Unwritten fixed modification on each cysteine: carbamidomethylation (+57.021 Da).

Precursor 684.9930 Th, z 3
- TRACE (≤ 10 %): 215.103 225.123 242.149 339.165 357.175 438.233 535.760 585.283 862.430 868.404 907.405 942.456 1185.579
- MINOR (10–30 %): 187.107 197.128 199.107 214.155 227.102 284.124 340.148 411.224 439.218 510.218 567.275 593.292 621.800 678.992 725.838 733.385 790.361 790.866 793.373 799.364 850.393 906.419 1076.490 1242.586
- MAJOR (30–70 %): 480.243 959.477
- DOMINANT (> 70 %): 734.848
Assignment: QLDVEPEGPEPESENKQK
Match probability: 0.99
Calculated monoisotopic mass: 2051.9647 Da
Precursor error: -3.7 ppm
Matched intensity: 93%
Bonds covered: 9 of 17
Source protein: Lon protease homolog, mitochondrial (Lonp1, A0A9J7G0I4)
Protein positions: 217-234
Species: Cricetulus griseus
Observed mass: 2051.957 Da
Stretches of unproven order: Q1-L2, P6-E7, P9-E10, S13-K18
Fragment ions:
733.385  y6
862.430  y7 +E
959.477  y8 +P
480.243  y8(2+)
1185.579  y10 +PE
593.292  y10(2+)
1242.586  y11 +G
621.800  y11(2+)
734.848  y13(2+) +PE
799.364  y14(2+) +E
906.419  y16(2+) +DV
242.149  b2 +QL
357.175  b3 +D
585.283  b5 +VE
868.404  b8 +PEG
942.456  y8-17
535.760  y9-18(2+)
725.838  y13-18(2+)
790.361  y14-18(2+)
790.866  y14-17(2+)
225.123  b2-17
339.165  b3-18
340.148  b3-17
438.233  b4-18
439.218  b4-17
567.275  b5-18
793.373  b7-18
850.393  b8-18
1076.490  b10-18
214.155  a2
678.992  parent-18(3+)
187.107  int(DV-28)
199.107  int(EP-28)
215.103  int(DV)
227.102  int(EP)
284.124  int(PEG)
510.218  int(PEGPE)

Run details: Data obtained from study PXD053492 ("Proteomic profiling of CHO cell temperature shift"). The sample is from Cricetulus griseus. Sample conditions: strain: CHO-K1 (monoclonal antibody producing); material: cells; medium: SFM-II; treatment: temperature shift to 31 °C. Protease: trypsin. Measured on Orbitrap Eclipse (HCD).